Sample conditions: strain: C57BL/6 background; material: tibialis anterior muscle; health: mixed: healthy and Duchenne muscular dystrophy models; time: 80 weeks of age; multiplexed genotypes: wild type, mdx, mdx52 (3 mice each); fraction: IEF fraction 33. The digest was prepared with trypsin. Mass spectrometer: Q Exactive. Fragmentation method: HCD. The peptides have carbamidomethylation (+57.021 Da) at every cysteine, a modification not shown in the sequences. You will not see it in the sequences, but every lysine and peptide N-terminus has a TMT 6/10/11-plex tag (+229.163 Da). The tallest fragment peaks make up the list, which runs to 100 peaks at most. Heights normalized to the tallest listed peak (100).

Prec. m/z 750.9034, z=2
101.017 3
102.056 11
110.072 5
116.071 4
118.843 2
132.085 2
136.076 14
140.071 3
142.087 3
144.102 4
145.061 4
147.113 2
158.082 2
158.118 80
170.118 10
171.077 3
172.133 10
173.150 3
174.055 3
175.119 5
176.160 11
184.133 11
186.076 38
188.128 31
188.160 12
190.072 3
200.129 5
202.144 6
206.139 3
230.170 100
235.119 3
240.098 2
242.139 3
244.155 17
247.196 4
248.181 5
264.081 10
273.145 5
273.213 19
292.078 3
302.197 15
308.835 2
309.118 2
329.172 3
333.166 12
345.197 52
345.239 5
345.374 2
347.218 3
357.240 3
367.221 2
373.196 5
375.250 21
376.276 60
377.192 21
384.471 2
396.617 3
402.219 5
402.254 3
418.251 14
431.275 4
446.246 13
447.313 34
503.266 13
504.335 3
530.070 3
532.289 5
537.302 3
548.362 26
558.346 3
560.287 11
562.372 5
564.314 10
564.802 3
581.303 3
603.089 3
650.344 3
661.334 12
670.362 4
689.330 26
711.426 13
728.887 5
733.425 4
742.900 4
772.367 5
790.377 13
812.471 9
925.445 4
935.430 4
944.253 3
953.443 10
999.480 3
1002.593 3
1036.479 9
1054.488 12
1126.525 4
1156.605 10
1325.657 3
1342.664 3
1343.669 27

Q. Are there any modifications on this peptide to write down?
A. No, nothing to report.

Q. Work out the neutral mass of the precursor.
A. Result 1499.792 Da; calc: (m/z − 1.00728) × 2.

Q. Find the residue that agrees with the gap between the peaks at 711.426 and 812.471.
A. Gap: 101.045 | Match: threonine (T) | Residue mass: 101.048

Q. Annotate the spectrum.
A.
y1 +K 376.276
y2 +A 447.313
y3 +T 548.362
y4 +Y 711.426
y5 +T 812.471
y9 1156.605
b1 +D 345.197
b2 +T 446.246
b3 +G 503.266
b4 +G 560.287
b5 +E 689.330
b6 +T 790.377
b7 +Y 953.443
b8 +T 1054.488
b6-18 772.367
b7-18 935.430
b8-18 1036.479
a2 418.251
a4 532.289
a5 661.334
a7 925.445
imm E 102.056
imm Y 136.076
cleaved tag 230.170

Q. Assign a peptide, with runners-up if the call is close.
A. DTGGETYTAK
Reliability: 99%

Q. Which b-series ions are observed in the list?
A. b1, b2, b3, b4, b5, b6, b7 and b8.

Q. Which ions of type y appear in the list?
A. y1, y2, y3, y4, y5 and y9.

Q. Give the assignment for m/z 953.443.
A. The peak at m/z 953.443 comes from b7, that is, the first 7 residues (DTGGETY), charge 1+.